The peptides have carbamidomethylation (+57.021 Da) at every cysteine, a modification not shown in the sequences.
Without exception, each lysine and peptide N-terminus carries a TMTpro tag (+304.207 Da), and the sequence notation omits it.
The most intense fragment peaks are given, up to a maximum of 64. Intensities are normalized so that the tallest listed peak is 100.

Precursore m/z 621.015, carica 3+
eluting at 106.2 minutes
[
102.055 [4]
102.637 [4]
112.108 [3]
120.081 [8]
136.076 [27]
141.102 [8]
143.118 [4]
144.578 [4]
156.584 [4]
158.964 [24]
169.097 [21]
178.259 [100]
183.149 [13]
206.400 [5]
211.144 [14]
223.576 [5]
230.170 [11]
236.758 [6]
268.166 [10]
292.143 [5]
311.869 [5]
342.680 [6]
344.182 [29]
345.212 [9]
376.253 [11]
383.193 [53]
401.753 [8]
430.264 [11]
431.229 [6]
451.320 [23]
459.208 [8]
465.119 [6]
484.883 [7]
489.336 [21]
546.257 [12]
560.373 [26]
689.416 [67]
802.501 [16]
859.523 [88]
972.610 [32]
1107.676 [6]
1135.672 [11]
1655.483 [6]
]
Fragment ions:
- 102.055: imm(E)
- 136.076: imm(Y)
- 141.102: int(PA-CO)
- 169.097: int(PA)
- 183.149: int(PL-CO)
- 211.144: int(PL)
- 268.166: int(PAV)
- 344.182: y3
- 376.253: b1
- 383.193: int(PAVD)
- 431.229: int(GIYP)
- 459.208: y4
- 489.336: b2
- 560.373: b3
- 689.416: b4
- 802.501: b5
- 859.523: b6
- 972.610: b7
- 1107.676: a8
- 1135.672: b8
Call: AIAELGIYPAVDPLD - 99%
Modified residues: only the fixed ones
Bonds covered: 10 of 14
Protein match: ATP synthase F(1) complex catalytic subunit beta, mitochondrial (Atp5f1b, P56480)
Location: 388-402
Termini: one end was not made by the enzyme

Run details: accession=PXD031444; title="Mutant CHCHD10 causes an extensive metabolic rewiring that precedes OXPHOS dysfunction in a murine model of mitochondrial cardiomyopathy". Taxon: Mus musculus. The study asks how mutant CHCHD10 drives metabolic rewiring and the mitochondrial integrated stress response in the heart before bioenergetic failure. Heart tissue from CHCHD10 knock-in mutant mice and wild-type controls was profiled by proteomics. Experimental condition: material: heart. Protease used: trypsin. These are HCD spectra acquired on Orbitrap Fusion Lumos.